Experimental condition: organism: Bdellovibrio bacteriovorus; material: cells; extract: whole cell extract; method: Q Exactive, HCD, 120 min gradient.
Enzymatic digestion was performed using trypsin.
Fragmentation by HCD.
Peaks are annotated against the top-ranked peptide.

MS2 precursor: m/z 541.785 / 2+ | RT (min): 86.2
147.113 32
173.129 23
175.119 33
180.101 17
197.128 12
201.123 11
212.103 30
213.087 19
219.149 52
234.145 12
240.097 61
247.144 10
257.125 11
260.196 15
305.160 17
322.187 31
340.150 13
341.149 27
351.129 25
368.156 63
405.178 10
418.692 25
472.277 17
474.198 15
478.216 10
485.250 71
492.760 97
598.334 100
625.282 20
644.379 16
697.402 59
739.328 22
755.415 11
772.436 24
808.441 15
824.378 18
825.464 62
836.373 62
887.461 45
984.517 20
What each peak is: y(1) (175.119); b(2)-H2O (240.097); internal QQ (257.125); y(2)-NH3 (305.160); y(2) (322.187); b(3)-H2O (368.156); y(3) (485.250); y(4) (598.334); y(5) (697.402); y(6)-NH3 (808.441); y(6) (825.464)
Suggested sequence: EQQVLYFR, probability 99%
Mods: none
Chemical formula: C50H75N13O14
Monoisotopic mass: 1081.5556 Da
Explained intensity: 42%
Bonds covered: 6 of 7
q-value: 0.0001
Protein match: RTX toxin (B9G79_10775, A0A1Z3N962)
Taxon: Bdellovibrio bacteriovorus
Precursor neutral mass: 1081.555 Da
Residues the ladder does not order: E1-Q2
Probably co-isolated: VPDQTPWLK, charge 2, m/z 542.30; its peaks: y(1) (147.113); b(2) (197.128); y(2) (260.196); y(5) (644.379); y(6) (772.436); y(7) (887.461); y(8) (984.517)